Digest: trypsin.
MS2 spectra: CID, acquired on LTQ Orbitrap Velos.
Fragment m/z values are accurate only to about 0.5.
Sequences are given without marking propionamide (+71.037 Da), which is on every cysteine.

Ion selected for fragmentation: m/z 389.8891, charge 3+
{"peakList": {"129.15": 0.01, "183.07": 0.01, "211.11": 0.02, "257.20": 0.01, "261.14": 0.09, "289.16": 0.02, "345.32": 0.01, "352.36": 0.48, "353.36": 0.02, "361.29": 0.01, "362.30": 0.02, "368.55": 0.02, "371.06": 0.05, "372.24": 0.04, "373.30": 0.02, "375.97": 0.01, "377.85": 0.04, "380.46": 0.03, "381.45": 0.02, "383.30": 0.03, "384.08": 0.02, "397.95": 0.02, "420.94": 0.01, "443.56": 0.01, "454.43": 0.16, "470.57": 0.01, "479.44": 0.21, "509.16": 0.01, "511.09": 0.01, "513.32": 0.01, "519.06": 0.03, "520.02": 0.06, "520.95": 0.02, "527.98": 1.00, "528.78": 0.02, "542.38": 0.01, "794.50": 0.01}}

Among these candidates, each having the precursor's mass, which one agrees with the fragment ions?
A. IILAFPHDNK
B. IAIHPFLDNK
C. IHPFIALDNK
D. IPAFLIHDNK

It is D, IPAFLIHDNK. b and y ions matched: 7 for A, 5 for B, 5 for C and 11 for D.

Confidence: near certain
Fragment matches: 211.11 = b2; 261.14 = y2; 352.36 = y9 3+; 454.43 = b8 2+; 479.44 = y8 2+; 527.98 = y9 2+